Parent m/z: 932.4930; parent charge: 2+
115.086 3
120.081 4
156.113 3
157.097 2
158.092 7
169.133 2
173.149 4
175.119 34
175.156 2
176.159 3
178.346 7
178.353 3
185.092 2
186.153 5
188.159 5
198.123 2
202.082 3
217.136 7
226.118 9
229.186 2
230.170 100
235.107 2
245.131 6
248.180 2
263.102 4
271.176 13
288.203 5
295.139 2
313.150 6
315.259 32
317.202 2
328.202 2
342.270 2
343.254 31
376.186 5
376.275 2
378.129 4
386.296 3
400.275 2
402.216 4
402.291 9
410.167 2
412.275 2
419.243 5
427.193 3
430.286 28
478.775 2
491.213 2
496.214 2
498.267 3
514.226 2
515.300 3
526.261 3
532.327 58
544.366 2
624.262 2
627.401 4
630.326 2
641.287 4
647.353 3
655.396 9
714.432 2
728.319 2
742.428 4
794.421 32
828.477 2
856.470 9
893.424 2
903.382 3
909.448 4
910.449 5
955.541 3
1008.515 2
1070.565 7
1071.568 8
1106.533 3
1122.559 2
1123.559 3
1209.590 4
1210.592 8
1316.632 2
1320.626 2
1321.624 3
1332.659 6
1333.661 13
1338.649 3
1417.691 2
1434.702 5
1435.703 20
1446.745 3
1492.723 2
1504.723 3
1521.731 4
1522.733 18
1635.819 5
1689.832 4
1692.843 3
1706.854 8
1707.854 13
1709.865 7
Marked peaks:
  175.119 y1 +R
  288.203 y2 +L
  419.243 y3 +M
  532.327 y4 +L
  647.353 y5 +D
  794.421 y6 +F
  909.448 y7 +D
  1008.515 y8 +V
  1122.559 y9 +N
  1209.590 y10 +S
  1434.702 y12 +PQ
  1521.731 y13 +S
  343.254 b1 +[TMT6plex]-I
  430.286 b2 +S
  655.396 b4 +PQ
  742.428 b5 +S
  856.470 b6 +N
  955.541 b7 +V
  1070.565 b8 +D
  1332.659 b10 +FD
  158.092 y1-NH3
  271.176 y2-NH3
  402.216 y3-NH3
  515.300 y4-NH3
  630.326 y5-NH3
  1320.626 y11-NH3
  412.275 b2-H2O
  315.259 a1
  402.291 a2
  627.401 a4
  714.432 a5
  828.477 a6
  157.097 internal SP-CO
  185.092 internal SP
  198.123 internal PQ-CO
  202.082 internal SN
  217.136 internal LM-CO
  226.118 internal PQ
  235.107 internal DF-CO
  245.131 internal LM
  263.102 internal DF
  295.139 internal SPQ-H2O
  313.150 internal SPQ
  376.186 internal FDL
  378.129 internal DFD
  427.193 internal PQSN
  491.213 internal DFDL
  526.261 internal PQSNV
  641.287 internal PQSNVD
  120.081 immonium F
  230.170 intact tag
  1071.568 b8 M+1
Top hit: [TMT6plex]-ISPQSNVDFDLMLR (prob. 0.99)
Mods: a TMT 6/10/11-plex tag on the N-terminus
Formula: C79[13C]4H135N20[15N]O25S
Monoisotopic mass: 1862.9763 Da
Species: Homo sapiens
Residues the ladder does not order: P3-Q4

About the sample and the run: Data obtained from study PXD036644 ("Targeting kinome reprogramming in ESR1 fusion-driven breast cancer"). Organisms in this study: Homo sapiens and Mus musculus. Conditions of this sample: material: patient-derived xenograft tumor; clinical group: ER-positive breast cancer; fraction: 05. Digestion protease: trypsin. Mass spectrometer: LTQ Orbitrap. Fragmentation method: HCD.